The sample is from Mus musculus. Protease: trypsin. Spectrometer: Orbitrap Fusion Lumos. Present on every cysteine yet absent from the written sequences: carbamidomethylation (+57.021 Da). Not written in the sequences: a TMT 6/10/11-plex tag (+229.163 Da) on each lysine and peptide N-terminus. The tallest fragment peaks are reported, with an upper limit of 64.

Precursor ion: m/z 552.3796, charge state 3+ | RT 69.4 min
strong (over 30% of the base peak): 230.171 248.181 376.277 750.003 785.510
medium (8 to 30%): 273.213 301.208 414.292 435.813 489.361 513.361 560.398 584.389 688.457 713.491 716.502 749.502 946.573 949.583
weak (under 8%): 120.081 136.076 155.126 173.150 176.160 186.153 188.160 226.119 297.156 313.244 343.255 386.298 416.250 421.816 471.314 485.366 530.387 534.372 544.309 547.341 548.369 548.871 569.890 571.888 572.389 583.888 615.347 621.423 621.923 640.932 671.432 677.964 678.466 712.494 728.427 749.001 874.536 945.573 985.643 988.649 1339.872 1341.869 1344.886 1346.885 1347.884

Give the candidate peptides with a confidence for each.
{"ALVKPQAIK": 0.99}

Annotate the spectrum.
230.171 -> tag ion, 785.510 -> y5, 376.277 -> y1, 414.292 -> b2, 301.208 -> b1, 560.398 -> y3, 513.361 -> b3, 489.361 -> y2, 435.813 -> b4 2+, 688.457 -> y4, 273.213 -> a1, 584.389 -> b7 2+ isotope, 548.871 -> b6 2+ isotope, 583.888 -> b7 2+, 572.389 -> y6 2+ isotope, 548.369 -> b6 2+, 386.298 -> a2, 297.156 -> internal PQA, 678.466 -> y8 2+ isotope, 571.888 -> y6 2+, 621.923 -> y7 2+ isotope, 671.432 -> y4-NH3, 485.366 -> a3, 621.423 -> y7 2+, 677.964 -> y8 2+

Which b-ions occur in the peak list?
b1, b2, b3, b4, b6 and b7.

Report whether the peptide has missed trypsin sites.
The peptide contains none.